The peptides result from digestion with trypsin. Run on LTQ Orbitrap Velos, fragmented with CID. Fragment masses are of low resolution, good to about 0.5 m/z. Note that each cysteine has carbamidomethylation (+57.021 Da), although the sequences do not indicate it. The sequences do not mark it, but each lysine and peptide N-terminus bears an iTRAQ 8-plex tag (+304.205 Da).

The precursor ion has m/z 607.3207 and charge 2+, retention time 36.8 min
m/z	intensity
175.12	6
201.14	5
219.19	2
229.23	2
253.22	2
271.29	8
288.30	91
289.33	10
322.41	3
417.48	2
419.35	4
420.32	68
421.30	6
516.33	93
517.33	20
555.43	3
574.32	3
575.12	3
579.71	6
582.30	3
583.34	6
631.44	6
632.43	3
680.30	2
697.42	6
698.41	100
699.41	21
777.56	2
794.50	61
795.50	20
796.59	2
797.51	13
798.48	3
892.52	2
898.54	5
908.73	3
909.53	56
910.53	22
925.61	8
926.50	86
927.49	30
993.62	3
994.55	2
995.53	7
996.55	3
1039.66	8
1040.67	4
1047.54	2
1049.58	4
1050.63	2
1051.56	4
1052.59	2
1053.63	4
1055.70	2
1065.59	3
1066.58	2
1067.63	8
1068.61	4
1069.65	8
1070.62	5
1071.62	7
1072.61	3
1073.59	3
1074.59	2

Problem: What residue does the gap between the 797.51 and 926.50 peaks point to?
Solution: Measured gap 128.99 versus residue mass 129.04: a match to glutamate (E).

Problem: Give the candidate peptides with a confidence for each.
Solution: DYDVEIR - confident

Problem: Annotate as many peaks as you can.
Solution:
175.12 y1
271.29 y2-NH3
288.30 y2
420.32 b1
421.30 b1+i
516.33 y4
517.33 y4+i
555.43 a2
583.34 b2
631.44 y5
632.43 y5+i
680.30 b3-H2O
698.41 b3
699.41 b3+i
794.50 y6
795.50 y6+i
797.51 b4
798.48 b4+i
898.54 a5
926.50 b5
927.49 b5+i
1039.66 b6
1040.67 b6+i

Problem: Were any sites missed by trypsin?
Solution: There are none.

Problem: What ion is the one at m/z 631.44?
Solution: The peak at m/z 631.44 is y5: the last 5 residues (DVEIR), charge 1+.

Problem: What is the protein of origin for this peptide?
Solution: Bis(5'-nucleosyl)-tetraphosphatase [asymmetrical] (Nudt2, Q6PEC0, Rattus norvegicus), residues 100 to 106.